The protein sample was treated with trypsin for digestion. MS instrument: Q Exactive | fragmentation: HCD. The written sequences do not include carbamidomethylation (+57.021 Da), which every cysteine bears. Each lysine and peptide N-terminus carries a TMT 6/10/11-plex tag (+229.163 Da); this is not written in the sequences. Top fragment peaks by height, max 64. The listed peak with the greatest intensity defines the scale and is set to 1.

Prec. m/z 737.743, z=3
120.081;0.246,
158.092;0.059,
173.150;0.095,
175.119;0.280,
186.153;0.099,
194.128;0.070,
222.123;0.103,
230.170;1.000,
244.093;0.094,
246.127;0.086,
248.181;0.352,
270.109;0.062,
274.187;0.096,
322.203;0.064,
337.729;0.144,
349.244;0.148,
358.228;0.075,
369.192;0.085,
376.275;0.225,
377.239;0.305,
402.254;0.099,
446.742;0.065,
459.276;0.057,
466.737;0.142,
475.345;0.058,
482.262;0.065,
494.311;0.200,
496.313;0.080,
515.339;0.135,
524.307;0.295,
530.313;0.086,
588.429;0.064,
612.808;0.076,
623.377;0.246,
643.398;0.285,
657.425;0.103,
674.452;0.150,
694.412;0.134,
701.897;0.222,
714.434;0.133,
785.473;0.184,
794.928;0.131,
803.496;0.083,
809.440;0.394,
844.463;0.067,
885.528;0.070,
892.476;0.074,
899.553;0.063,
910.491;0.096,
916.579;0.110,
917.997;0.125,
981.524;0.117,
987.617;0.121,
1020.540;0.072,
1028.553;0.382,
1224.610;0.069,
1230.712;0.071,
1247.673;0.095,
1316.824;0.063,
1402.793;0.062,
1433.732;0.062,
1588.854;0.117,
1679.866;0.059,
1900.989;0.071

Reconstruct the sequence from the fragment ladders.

Charge 3+ and m/z 737.743 put the neutral mass of the precursor at 2210.207 Da.

y series (read from the C-terminus; start 19.018, water plus a proton):
y1 175.119: +156.101 = R
y? 674.452: +499.333 = a gap, not read here
y? 803.496: +129.044 = E
y? 916.579: +113.083 = L/I
y? 987.617: +71.038 = A
y? 1230.712: +243.095 = possibly D + Q, or E + N, or G + W (order not shown)
y? 1402.793: +172.081 = possibly A + T (order not shown)
y? 1588.854: +186.061 = possibly W, or A + D, or E + G (order not shown)
Beyond the last y ion, up to the whole peptide (MH+): 622.36 = a gap, not read here

Reading from the N-terminal end, the b series starts at a proton (1.007):
b1 377.239: +376.232 = F with the terminal +229.16
b2 524.307: +147.068 = F
b3 623.377: +99.070 = V
b4 694.412: +71.035 = A
b5 809.440: +115.028 = D
b6 910.491: +101.051 = T
b7 981.524: +71.033 = A
b9 1224.610: +243.086 = possibly D + Q, or E + N, or G + W (order not shown)

That gives FFVADTA[gap 243.086]ALE[gap 499.333]R; these steps do not settle the rest. Each L may be isoleucine.

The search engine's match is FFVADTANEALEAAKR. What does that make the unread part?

243.086: NE, 243.086 by calculation
499.333: AAK[TMT6plex], 499.332 by calculation
Calculated mass 2210.210 Da; observed 2210.207 Da.

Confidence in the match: very high
Assigned peaks: intact tag = 230.170; b5+ = 809.440; b1+ = 377.239; b2+ = 524.307; y1+ = 175.119; immonium F = 120.081; b3+ = 623.377; y11++ = 701.897; y7++ = 494.311; y4+ = 674.452; a1+ = 349.244; y4++ = 337.729; b4+ = 694.412; y13++ = 794.928; y15++ = 917.997; y7+ = 987.617; y13+ = 1588.854; b7+ = 981.524; y6+ = 916.579; y4-NH3+ = 657.425; y5++ = 402.254; b6+ = 910.491; internal-NE = 244.093; y5+ = 803.496; a2+ = 496.313; b6-H2O+ = 892.476; y9+ = 1230.712; b9+ = 1224.610; y14++ = 844.463; y6-NH3+ = 899.553; y11+ = 1402.793; y1-NH3+ = 158.092